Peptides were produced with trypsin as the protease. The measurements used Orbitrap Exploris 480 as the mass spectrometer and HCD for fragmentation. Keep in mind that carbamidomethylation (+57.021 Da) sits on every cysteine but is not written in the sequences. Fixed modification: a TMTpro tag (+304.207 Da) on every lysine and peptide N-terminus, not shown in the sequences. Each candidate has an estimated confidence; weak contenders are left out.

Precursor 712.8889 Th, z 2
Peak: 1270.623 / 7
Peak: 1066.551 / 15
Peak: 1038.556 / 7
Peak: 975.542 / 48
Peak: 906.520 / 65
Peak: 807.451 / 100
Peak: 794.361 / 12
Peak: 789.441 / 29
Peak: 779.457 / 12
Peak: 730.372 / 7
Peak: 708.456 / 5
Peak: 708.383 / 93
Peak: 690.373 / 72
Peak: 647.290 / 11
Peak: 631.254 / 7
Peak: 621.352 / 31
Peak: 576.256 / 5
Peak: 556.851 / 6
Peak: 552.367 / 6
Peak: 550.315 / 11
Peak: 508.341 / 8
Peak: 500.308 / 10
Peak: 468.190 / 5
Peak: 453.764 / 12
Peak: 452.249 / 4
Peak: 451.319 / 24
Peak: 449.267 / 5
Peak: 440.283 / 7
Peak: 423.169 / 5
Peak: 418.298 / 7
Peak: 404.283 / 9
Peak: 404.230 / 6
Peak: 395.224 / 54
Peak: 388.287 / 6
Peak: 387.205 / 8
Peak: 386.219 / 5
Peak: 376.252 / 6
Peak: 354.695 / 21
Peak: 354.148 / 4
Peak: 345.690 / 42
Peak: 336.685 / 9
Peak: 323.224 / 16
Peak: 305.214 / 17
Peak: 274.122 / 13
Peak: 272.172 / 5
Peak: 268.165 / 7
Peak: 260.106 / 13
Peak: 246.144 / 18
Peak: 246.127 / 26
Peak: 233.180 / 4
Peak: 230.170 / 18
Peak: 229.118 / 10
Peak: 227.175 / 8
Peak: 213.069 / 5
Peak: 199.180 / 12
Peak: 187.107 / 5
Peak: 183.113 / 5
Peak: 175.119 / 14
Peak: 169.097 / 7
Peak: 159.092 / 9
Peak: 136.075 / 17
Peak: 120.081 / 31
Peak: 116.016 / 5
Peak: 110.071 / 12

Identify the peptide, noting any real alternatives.
SGTASVVCLLN (confidence 0.99)

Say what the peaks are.
y2+ 246.14; b2+ 449.27; b3+ 550.32; b4+ 621.35; b5+ 708.38; b6+ 807.45; b7+ 906.52; b8+ 1066.55; y2-NH3+ 229.12; b5-H2O+ 690.37; b6-H2O+ 789.44; a6+ 779.46; a8+ 1038.56; internal-SV-H2O 169.10; internal-SV 187.11; internal-LL-CO 199.18; internal-LL 227.18; internal-CL-CO 246.13; internal-VC 260.11; internal-CL 274.12; internal-CLL 387.21; cleaved tag 305.21

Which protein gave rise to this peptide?
Immunoglobulin kappa constant (IGKC, P01834), residues 20 to 30; it is shared, with other genes numbering 1.

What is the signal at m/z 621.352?
m/z 621.352: b4+, the first 4 residues (SGTA), charge 1+.